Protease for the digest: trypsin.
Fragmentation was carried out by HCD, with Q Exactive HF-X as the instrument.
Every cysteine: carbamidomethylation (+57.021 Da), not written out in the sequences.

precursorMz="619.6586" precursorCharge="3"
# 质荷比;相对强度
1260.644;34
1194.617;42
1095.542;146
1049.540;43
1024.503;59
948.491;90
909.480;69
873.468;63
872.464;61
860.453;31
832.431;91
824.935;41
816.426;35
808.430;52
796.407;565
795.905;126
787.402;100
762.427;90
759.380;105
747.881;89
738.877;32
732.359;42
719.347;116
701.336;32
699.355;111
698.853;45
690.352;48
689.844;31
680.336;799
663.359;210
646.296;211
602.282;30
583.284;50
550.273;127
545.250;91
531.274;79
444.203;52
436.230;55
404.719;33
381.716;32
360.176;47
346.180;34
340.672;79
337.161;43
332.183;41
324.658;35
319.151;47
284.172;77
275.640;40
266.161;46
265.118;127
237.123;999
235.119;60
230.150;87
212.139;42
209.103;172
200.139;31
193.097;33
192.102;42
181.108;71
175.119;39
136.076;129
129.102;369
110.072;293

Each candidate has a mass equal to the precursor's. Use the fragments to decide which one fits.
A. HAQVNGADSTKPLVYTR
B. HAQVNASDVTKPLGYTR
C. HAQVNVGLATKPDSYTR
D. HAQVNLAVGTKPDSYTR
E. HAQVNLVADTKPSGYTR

Option E, HAQVNLVADTKPSGYTR.

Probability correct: 99%
Identified fragments:
110.072 imm(H)
136.076 imm(Y)
175.119 y1
181.108 a2
209.103 b2
212.139 internal-TK-18
230.150 internal-TK
275.640 b5^2
319.151 b3-18
332.183 b6^2
337.161 b3
340.672 y6^2
381.716 b7^2
404.719 y7^2
436.230 b4
550.273 b5
583.284 y5
663.359 b6
680.336 y6
762.427 b7
808.430 y7
824.935 y15^2
860.453 y16^2
909.480 y8
948.491 b9
1024.503 y9
1049.540 b10
1095.542 y10
1194.617 y11
Looks chimeric with: TYPPHTNTALLTTCHK (3+, m/z 618.98): b2 265.118, y2 284.172, y3 444.203, y4 545.250, y5 646.296, y6 759.380, y7 872.464